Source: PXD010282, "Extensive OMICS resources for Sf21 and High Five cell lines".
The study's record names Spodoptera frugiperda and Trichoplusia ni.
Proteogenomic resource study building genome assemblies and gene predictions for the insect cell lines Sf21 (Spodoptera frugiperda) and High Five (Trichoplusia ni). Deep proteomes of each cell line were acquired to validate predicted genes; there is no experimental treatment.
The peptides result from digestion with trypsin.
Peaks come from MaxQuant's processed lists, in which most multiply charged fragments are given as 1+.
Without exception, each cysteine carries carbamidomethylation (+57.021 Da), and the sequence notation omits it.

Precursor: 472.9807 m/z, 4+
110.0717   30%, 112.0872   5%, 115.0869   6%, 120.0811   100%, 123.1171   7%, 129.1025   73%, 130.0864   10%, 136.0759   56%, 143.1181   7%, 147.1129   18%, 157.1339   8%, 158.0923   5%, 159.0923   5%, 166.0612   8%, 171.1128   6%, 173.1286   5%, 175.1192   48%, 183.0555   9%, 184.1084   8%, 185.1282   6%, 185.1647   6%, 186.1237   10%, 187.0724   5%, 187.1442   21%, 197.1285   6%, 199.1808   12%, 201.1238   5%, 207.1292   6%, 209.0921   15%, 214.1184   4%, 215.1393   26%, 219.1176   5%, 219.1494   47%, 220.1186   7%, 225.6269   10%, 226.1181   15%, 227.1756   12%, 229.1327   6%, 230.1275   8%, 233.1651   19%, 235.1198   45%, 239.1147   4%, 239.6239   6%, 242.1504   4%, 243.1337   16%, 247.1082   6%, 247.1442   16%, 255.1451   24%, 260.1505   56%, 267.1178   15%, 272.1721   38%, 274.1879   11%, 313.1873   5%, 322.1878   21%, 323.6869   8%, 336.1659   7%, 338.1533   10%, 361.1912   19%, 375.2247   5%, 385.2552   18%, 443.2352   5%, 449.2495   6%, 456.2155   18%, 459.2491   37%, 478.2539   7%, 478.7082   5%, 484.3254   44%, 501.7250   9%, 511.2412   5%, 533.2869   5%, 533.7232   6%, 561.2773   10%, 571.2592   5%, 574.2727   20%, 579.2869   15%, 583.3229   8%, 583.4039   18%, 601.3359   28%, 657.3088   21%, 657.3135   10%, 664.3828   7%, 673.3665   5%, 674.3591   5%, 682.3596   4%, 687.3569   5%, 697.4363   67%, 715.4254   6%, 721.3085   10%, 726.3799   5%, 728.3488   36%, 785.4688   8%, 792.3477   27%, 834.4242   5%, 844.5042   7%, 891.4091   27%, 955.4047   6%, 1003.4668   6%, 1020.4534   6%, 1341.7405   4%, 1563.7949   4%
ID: DKPHTLLEYAM(ox)DHFR - confident, 99%
Molecular formula: C84H125N23O25S; Theoretical neutral mass: 1887.8938 Da; Precursor mass error: -0.0 ppm; Bond coverage: 9 of 14; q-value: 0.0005; Measured neutral mass: 1887.894 Da; Order not fixed by the main ion series: D1-H4, L6-E8
Fragment ions: imm. F (120.0811), imm. Y (136.0759), y(1) (175.1192), y(3) (459.2491), y(6)-CH4SO (728.3488), imm. H (110.0717), y(6) (792.3477), y(7)-CH4SO (891.4091), y(2) (322.1878), y(5)-CH4SO (657.3088), y(4) (574.2727), b(5) (579.2869), b(2)-H2O (226.1181), b(5)-H2O (561.2773), y(5) (721.3085), y(3) 2+ (230.1275), int PHT (336.1659), y(8)-H2O 2+ (533.7232), int PHTL (449.2495), y(8)-CH4SO (1020.4534), y(7) (955.4047), b(4) 2+ (239.6239), a(3) (313.1873), y(1)-NH3 (158.0923), b(6)-H2O (674.3591), imm. R-NH3 (112.0872)